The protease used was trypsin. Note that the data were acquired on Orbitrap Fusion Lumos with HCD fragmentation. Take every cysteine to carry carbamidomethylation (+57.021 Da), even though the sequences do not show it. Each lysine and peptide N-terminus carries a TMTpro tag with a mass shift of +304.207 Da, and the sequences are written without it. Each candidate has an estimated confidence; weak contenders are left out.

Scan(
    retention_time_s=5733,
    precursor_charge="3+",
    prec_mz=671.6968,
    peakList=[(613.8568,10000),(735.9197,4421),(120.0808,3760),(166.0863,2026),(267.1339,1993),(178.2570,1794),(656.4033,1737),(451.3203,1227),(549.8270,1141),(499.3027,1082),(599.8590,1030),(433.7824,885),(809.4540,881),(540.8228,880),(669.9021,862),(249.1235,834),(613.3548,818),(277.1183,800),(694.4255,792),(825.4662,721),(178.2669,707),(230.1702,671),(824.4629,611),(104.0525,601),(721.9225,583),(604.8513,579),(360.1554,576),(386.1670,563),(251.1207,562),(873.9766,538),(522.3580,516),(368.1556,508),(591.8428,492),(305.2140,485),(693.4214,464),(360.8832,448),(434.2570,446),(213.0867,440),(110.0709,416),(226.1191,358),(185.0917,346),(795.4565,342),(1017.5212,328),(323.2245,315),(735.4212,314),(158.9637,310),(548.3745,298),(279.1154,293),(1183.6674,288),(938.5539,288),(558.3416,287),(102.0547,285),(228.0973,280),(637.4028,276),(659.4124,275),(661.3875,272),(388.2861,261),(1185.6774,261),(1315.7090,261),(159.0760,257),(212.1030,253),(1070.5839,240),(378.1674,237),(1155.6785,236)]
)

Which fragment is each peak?
y1 +F at 166.0863, y2 +T at 267.1339, b1 +E at 434.2570, b2^2+ +K at 433.7824, b3^2+ +M at 499.3027, b4^2+ +T at 549.8270, b5^2+ +Q at 613.8568, b7^2+ +IM at 735.9197, b8^2+ +F at 809.4540, b9^2+ +E at 873.9766, y2-H2O at 249.1235, y3-H2O at 378.1674, b4-H2O^2+ at 540.8228, b5-H2O^2+ at 604.8513, b6-H2O^2+ at 661.3875, internal MF-CO at 251.1207, internal FE at 277.1183, internal MF at 279.1154, immonium E at 102.0547, immonium M at 104.0525, immonium F at 120.0808, tag ion at 305.2140

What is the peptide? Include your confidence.
- EKMTQIMFETF (99%)

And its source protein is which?
Actin, cytoplasmic 2 (Actg1, P63260), residues 117 to 127 (other genes whose proteins hold it: 6).

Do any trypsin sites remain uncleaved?
After K2; 1 in total.

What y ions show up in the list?
y1 and y2.